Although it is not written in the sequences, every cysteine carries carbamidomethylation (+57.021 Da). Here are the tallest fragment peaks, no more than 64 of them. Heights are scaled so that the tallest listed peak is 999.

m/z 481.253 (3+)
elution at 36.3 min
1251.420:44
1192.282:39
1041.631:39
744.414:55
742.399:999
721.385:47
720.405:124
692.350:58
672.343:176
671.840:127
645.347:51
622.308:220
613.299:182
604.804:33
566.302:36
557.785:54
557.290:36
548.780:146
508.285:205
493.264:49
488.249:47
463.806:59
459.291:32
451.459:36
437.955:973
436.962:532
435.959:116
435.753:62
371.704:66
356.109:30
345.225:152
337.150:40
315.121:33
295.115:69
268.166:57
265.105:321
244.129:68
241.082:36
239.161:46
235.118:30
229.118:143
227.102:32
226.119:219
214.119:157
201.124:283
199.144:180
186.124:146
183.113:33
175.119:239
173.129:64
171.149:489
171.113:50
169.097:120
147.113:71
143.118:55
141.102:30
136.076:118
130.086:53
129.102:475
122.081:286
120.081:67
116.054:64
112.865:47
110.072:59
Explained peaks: 175.119 -> y1 +R, 345.225 -> y3 +GL, 508.285 -> y4 +Y, 645.347 -> y5 +H, 742.399 -> y6 +P, 371.704 -> y6^2+, 435.753 -> y7^2+ +K, 493.264 -> y8^2+ +D, 557.785 -> y9^2+ +E, 622.308 -> y10^2+ +E, 671.840 -> y11^2+ +V, 199.144 -> b2 +VV, 548.780 -> y9-H2O^2+, 613.299 -> y10-H2O^2+, 171.149 -> a2, 110.072 -> Imm-H, 136.076 -> Imm-Y, 672.343 -> y11^2+ isotope
Proposed sequence: VVEEDKPHYGLR (99%)
Molecular formula: C64H100N18O20
Neutral mass: 1440.737 Da
Order taken from the database: G10-L11

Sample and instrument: The sample is from Homo sapiens. MS/MS fragmentation: HCD.